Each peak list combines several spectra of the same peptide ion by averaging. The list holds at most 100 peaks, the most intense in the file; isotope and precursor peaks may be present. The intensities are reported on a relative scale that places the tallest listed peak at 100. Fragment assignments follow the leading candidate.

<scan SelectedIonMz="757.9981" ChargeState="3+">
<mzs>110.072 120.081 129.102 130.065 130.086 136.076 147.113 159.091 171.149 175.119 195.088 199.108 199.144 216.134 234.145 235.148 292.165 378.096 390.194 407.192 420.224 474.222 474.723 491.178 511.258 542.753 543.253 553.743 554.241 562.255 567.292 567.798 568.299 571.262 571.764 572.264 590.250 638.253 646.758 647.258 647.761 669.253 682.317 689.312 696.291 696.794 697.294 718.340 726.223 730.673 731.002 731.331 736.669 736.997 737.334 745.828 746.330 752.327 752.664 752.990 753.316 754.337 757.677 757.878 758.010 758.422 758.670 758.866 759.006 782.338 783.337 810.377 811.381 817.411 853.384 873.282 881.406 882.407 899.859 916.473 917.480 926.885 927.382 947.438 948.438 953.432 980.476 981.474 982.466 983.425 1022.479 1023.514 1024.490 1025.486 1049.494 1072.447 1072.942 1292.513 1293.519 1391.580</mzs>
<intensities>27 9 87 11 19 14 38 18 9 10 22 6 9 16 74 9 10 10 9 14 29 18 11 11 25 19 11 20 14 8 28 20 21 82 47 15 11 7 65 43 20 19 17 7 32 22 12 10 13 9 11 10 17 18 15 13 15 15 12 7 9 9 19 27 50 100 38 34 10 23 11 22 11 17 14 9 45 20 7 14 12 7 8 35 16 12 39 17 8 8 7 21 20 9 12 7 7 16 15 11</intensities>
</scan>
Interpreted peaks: 129.102: y(1)-H2O, 571.262: y(9) 2+, 234.145: y(2), 646.758: y(10) 2+, 571.764: y(9) 2+ M+1, 881.406: b(7), 647.258: y(10) 2+ M+1, 980.476: b(8), 147.113: y(1), 947.438: y(7), 696.291: y(11) 2+, 420.224: y(3), 567.292: y(4), 110.072: imm. H, 782.338: b(6), 810.377: y(6), 195.088: internal GH, 696.794: y(11) 2+ M+1, 568.299: y(4) M+1, 647.761: y(10) 2+ M+2, 882.407: b(7) M+1, 130.086: y(1)-NH3, 669.253: b(5), 542.753: y(8) 2+, 159.091: imm. W, 474.222: y(7) 2+, 736.997: parent-CH4SO 3+ M+1, 736.669: parent-CH4SO 3+, 682.317: y(5), 981.474: b(8) M+1, 817.411: b(7)-CH4SO, 1292.513: y(10), 948.438: y(7) M+1, 216.134: y(2)-H2O, 746.330: y(12) 2+ M+1, 752.327: parent-NH3 3+, 572.264: y(9) 2+ M+2, 1293.519: y(10) M+1, 737.334: parent-CH4SO 3+ M+2, 407.192: b(3), 916.473: b(8)-CH4SO, 136.076: imm. Y, 745.828: y(12) 2+, 697.294: y(11) 2+ M+2, 917.480: b(8)-CH4SO M+1, 752.664: parent-NH3 3+ M+1, 474.723: y(7) 2+ M+1, 783.337: b(6) M+1, 811.381: y(6) M+1, 1391.580: y(11), 491.178: internal DM(ox)DL, 543.253: y(8) 2+ M+1, 378.096: internal DM(ox)D, 718.340: b(6)-CH4SO, 292.165: b(2), 120.081: imm. F, 754.337: a(6), 171.149: internal VV-CO, 753.316: parent-NH3 3+ M+3, 199.144: internal VV, 235.148: y(2) M+1, 982.466: b(8) M+2, 562.255: y(9)-H2O 2+, 927.382: b(15) 2+ M+1, 1072.447: y(17) 2+, 1072.942: y(17) 2+ M+1, 752.990: parent-NH3 3+ M+2, 926.885: b(15) 2+
Peptide call: KYDM(ox)DLVVC(triox)GHHQDFWSK
How sure: high
Other candidates: none close
Molecular formula: C99H142N26O32S2
Theoretical neutral mass: 2270.9725 Da
Matched intensity: 71%
Species: Escherichia coli
Order taken from the database: M4-D5

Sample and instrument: Material from Escherichia coli was analysed. MS/MS fragmentation: HCD.